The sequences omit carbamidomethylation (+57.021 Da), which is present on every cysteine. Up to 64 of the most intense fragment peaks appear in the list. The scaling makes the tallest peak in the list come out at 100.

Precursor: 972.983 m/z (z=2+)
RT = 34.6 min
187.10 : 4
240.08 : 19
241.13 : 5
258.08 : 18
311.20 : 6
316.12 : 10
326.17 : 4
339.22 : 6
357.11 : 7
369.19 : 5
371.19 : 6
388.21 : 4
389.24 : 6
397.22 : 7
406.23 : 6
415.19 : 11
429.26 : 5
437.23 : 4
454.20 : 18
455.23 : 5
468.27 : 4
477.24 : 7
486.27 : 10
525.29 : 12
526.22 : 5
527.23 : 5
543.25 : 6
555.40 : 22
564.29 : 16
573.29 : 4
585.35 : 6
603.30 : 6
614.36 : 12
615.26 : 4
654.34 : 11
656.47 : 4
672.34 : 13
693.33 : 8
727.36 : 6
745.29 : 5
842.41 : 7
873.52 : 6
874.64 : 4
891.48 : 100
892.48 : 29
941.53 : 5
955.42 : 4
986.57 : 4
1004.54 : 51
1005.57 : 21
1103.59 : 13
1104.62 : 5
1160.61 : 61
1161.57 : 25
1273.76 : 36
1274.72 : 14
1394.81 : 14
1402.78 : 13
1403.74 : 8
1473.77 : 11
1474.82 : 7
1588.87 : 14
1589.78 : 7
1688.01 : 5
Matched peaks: 406.23 [y3+ +QMK]; 477.24 [y4+ +A]; 564.29 [y5+ +S]; 693.33 [y6+ +E]; 891.48 [y8+ +PT]; 1004.54 [y9+ +L]; 1103.59 [y10+ +V]; 1160.61 [y11+ +G]; 1273.76 [y12+ +L]; 1402.78 [y13+ +E]; 1473.77 [y14+ +A]; 1588.87 [y15+ +D]; 1688.01 [y16+ +V]; 258.08 [b2+ +EQ]; 357.11 [b3+ +V]; 543.25 [b5+ +DA]; 672.34 [b6+ +E]; 842.41 [b8+ +LG]; 941.53 [b9+ +V]; 388.21 [y3-H2O+]; 389.24 [y3-NH3+]; 873.52 [y8-H2O+]; 986.57 [y9-H2O+]; 240.08 [b2-H2O+]; 339.22 [b3-H2O+]; 454.20 [b4-H2O+]; 525.29 [b5-H2O+]; 654.34 [b6-H2O+]; 892.48 [y8+ iso1]; 1005.57 [y9+ iso1]; 1104.62 [y10+ iso1]; 1161.57 [y11+ iso1]; 1274.72 [y12+ iso1]; 1403.74 [y13+ iso1]; 1474.82 [y14+ iso1]; 1589.78 [y15+ iso1]
Peptide matches:
* EQVDAELGVLPTESAQMK, probability 0.99
PTMs: none
Elemental formula: C82H137N21O31S
Calculated monoisotopic mass: 1943.9510 Da
Explained intensity: 76%
Observed mass: 1943.951 Da
Order not fixed by the main ion series: E1-Q2, P11-T12, Q16-K18

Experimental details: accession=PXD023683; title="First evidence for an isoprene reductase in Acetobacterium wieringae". Sample conditions: organism: enrichment culture (Acetobacterium wieringae and Comamonas sp.); material: cells; medium: H2/bicarbonate minimal medium; treatment: isoprene; time: 10 days. Enzyme: trypsin. Spectra were acquired by HCD fragmentation; the instrument was Orbitrap Fusion Lumos. Expect fragment mass errors of up to 0.5 m/z.